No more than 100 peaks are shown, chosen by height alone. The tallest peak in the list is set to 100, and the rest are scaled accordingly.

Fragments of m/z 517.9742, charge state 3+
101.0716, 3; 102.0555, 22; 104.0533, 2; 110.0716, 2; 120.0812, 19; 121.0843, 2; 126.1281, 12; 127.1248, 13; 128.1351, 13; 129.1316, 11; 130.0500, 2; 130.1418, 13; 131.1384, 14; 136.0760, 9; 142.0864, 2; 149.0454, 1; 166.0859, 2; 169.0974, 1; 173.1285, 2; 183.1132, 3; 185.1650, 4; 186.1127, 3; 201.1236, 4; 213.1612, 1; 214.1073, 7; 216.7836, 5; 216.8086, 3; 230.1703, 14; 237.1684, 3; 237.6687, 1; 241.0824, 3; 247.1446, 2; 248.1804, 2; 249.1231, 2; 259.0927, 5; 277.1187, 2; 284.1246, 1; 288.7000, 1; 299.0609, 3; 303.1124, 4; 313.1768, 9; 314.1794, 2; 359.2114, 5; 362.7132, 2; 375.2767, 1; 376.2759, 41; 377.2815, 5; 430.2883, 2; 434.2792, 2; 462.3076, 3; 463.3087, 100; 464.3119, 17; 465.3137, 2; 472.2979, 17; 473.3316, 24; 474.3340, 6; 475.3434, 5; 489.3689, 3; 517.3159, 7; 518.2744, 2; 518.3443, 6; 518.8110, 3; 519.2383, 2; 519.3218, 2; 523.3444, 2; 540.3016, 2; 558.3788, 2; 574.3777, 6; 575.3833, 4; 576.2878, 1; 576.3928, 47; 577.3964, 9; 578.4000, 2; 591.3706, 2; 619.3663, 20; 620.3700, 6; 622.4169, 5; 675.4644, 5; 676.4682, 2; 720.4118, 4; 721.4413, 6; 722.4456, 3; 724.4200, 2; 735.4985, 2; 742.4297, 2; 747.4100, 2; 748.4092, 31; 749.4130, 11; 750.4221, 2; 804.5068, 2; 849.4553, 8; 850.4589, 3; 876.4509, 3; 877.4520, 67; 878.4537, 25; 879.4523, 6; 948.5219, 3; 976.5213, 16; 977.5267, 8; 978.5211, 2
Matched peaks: 102.06 [imm. E]; 120.08 [imm. F]; 121.08 [imm. F isotope]; 126.13 [reporter ion]; 127.12 [reporter ion]; 128.14 [reporter ion]; 129.13 [reporter ion]; 130.14 [reporter ion]; 131.14 [reporter ion]; 173.13 [internal IS-CO]; 183.11 [internal IS-H2O]; 185.17 [internal VI-CO]; 201.12 [internal IS]; 213.16 [internal VI]; 230.17 [whole tag]; 241.08 [internal EE-H2O]; 249.12 [internal FE-CO]; 259.09 [internal EE]; 277.12 [internal FE]; 288.70 [y(3)(2+)]; 359.21 [b(1)]; 376.28 [y(1)]; 377.28 [y(1) isotope]; 463.31 [y(2)]; 464.31 [y(2) isotope]; 465.31 [y(2) 2nd isotope]; 472.30 [b(2)]; 558.38 [y(3)-H2O]; 576.39 [y(3)]; 577.40 [y(3) isotope]; 578.40 [y(3) 2nd isotope]; 591.37 [a(3)]; 619.37 [b(3)]; 620.37 [b(3) isotope]; 675.46 [y(4)]; 676.47 [y(4) isotope]; 720.41 [a(4)]; 748.41 [b(4)]; 749.41 [b(4) isotope]; 750.42 [b(4) 2nd isotope]; 804.51 [y(5)]; 849.46 [a(5)]; 850.46 [a(5) isotope]; 877.45 [b(5)]; 878.45 [b(5) isotope]; 879.45 [b(5) 2nd isotope]; 948.52 [a(6)]; 976.52 [b(6)]; 977.53 [b(6) isotope]
Call: [+229.1629]-ELFEEVISK[+229.1629]
Certainty: confident
Modifications: a TMT 6/10/11-plex tag on the N-terminus and a TMT 6/10/11-plex tag on K9; Formula: C66[13C]8H120N12[15N]2O21; Calculated mass: 1550.8962 Da; Error: +3.0 ppm; Protein match: Ubiquitin conjugation factor E4 (Ube4b, A0A8I6GAW9); Protein positions: 1267-1275; Neutral mass: 1550.901 Da

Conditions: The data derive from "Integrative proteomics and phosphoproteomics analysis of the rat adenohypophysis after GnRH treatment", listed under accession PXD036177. Derived from Rattus norvegicus. Conditions of this sample: material: adenohypophysis; multiplexed conditions: negative control and GnRH (gonadorelin) treated. Digestion was done with trypsin. MS2 spectra: HCD, acquired on Q Exactive HF.